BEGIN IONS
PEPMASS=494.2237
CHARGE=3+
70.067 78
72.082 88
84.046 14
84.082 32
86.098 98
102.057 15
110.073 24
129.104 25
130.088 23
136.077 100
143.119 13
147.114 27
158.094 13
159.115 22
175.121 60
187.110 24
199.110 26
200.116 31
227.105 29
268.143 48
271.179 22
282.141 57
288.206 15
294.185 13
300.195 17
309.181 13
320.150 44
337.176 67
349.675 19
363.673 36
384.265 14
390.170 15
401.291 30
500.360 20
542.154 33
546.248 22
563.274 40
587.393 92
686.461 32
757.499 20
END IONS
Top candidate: no peptide assigned
Precursor neutral mass: 1479.649 Da

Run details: The biological source of the sample is Borreliella burgdorferi. Recorded for this sample: strain: B31; time: stationary phase; method: Q Exactive.